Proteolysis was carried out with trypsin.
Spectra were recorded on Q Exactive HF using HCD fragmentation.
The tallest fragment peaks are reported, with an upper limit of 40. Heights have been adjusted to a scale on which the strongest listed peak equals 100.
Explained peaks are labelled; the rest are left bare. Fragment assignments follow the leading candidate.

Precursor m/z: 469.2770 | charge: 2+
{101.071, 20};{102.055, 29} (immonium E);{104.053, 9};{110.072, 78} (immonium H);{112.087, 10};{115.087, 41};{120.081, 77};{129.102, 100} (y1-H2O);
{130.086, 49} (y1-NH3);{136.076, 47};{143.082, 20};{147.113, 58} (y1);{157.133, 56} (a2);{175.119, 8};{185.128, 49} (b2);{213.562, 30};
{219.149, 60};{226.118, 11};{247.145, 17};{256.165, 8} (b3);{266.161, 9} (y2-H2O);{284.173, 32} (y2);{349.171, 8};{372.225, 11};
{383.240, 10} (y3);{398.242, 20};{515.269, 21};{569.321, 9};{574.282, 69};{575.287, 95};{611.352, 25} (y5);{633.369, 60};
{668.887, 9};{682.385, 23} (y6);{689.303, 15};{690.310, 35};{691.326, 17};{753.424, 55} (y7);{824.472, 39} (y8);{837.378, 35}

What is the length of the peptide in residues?
Residues: 9.

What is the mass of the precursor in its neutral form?
Take the m/z, subtract 1.00728, multiply what remains by 2, and you get 936.539 Da.

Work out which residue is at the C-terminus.
K, that is, lysine.

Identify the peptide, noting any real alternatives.
IAAAVEVHK
Match confidence: 99%

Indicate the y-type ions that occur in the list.
y1, y2, y3, y5, y6, y7 and y8.

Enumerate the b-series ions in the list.
b2 and b3.